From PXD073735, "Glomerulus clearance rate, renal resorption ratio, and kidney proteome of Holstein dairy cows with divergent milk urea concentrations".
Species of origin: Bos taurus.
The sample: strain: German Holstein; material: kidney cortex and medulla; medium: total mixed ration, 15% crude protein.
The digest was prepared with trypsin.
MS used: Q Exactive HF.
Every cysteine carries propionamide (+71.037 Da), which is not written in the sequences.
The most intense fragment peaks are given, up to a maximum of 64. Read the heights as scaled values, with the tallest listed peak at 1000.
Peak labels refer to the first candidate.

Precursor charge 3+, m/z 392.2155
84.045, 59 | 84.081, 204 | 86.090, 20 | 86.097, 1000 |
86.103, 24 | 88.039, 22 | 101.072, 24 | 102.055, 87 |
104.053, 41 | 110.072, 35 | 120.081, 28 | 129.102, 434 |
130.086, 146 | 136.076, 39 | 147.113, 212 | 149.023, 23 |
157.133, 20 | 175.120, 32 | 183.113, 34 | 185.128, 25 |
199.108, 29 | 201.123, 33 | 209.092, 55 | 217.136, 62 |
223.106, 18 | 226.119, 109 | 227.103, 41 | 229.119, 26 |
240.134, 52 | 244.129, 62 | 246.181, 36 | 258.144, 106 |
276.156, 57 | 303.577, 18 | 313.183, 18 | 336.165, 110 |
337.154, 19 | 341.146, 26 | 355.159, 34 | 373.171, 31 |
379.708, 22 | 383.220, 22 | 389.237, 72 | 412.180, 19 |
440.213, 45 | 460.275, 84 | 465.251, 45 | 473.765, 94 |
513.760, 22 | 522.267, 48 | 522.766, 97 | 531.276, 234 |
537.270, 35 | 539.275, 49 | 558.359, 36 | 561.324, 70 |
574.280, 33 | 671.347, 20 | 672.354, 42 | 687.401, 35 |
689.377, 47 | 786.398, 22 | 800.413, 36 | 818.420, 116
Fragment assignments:
m/z 147.113: y(1)+ +K
m/z 276.156: y(2)+ +E
m/z 389.237: y(3)+ +L
m/z 460.275: y(4)+ +A
m/z 561.324: y(5)+ +T
m/z 689.377: y(6)+ +Q
m/z 818.420: y(7)+ +E
m/z 473.765: y(8)++ +K
m/z 531.276: y(9)++ +D
m/z 229.119: b(2)+ +LD
m/z 786.398: b(7)+
m/z 129.102: y(1)-H2O+
m/z 130.086: y(1)-NH3+
m/z 258.144: y(2)-H2O+
m/z 672.354: y(6)-NH3+
m/z 800.413: y(7)-H2O+
m/z 465.251: y(8)-NH3++
m/z 522.267: y(9)-H2O++
m/z 522.766: y(9)-NH3++
m/z 201.123: a(2)+
m/z 157.133: int AL-CO
m/z 185.128: int AL
m/z 244.129: int DK
m/z 355.159: int DKE-H2O
m/z 373.171: int DKE
m/z 84.045: imm. E-H2O
m/z 84.081: imm. K-NH3
m/z 86.097: imm. L/I
m/z 88.039: imm. D
m/z 101.072: imm. Q
m/z 102.055: imm. E
Peptide call: LDKEQTALEK [99%]
PTMs: none
Chemical formula: C50H87N13O19
Calculated monoisotopic mass: 1173.6241 Da
Intensity explained: 75%
Bonds covered: 9 of 9
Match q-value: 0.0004
Protein: Coiled-coil domain-containing protein 93 (CCDC93, A0AAA9RRF6)
Position in protein: 424-433
Protein's organism: Bos taurus
Measured neutral mass: 1173.625 Da
Order not fixed by the main ion series: none